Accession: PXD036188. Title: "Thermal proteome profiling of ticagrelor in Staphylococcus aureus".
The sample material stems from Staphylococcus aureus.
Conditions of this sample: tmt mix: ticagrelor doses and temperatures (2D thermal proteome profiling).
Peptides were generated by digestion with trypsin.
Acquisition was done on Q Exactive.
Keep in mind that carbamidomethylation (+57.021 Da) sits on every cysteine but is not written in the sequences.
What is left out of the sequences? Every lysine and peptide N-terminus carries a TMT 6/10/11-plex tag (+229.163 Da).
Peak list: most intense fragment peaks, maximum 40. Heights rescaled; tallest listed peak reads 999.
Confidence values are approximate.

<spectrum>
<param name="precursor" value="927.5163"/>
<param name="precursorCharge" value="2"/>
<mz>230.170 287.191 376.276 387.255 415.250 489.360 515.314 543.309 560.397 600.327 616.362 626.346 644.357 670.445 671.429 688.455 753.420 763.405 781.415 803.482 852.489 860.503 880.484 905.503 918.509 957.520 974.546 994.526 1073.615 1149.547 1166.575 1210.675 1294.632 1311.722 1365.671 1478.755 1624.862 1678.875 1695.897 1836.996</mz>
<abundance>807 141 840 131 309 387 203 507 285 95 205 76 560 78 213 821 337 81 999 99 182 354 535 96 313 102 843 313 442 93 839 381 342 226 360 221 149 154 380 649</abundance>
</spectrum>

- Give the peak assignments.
  376.276 = y1; 489.360 = y2; 560.397 = y3; 688.455 = y4; 803.482 = y5; 860.503 = y6; 974.546 = y7; 1073.615 = y8; 1210.675 = y9; 1311.722 = y10; 287.191 = b1; 415.250 = b2; 543.309 = b3; 644.357 = b4; 781.415 = b5; 880.484 = b6; 994.526 = b7; 1166.575 = b9; 1294.632 = b10; 1365.671 = b11; 1478.755 = b12; 670.445 = y4-H2O; 671.429 = y4-NH3; 957.520 = y7-NH3; 626.346 = b4-H2O; 763.405 = b5-H2O; 1149.547 = b9-NH3; 387.255 = a2; 515.314 = a3; 616.362 = a4; 753.420 = a5; 852.489 = a6; 918.509 = precursor-H2O(2+); 230.170 = whole tag

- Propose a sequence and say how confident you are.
  1) GQQTHVNGDQALK (0.99)

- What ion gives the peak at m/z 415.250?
  The m/z 415.250 peak is b2, meaning the first 2 residues (GQ), charge 1+.

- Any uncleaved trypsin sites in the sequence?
  None were missed.